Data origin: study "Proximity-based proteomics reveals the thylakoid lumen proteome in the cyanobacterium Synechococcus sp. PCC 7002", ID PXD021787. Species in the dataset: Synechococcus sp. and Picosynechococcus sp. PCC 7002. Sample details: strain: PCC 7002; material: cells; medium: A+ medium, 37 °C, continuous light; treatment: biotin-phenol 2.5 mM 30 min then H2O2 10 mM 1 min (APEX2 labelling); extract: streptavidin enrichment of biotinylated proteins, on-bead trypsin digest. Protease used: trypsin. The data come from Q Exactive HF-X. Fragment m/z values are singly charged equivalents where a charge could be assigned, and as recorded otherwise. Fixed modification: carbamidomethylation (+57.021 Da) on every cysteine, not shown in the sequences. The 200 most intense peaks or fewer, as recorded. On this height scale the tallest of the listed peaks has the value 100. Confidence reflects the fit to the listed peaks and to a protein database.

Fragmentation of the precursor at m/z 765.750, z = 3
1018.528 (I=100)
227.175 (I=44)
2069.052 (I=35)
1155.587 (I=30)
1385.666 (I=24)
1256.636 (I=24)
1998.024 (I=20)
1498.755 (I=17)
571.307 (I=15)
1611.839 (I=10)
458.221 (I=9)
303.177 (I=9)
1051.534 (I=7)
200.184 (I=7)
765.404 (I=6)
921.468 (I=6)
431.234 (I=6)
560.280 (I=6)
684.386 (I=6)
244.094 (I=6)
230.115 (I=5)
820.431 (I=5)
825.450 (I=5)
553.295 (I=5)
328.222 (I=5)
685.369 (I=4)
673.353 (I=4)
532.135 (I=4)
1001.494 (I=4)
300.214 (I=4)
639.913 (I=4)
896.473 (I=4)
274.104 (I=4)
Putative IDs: {"LLADMGIDVNVVAPLGASPSDLK": "about even, 60%", "none of these": "about even, 40%"}
Fragment annotation: 227.18 -> b2+, 2069.05 -> y21+, 1998.02 -> y20+, 684.39 -> y14++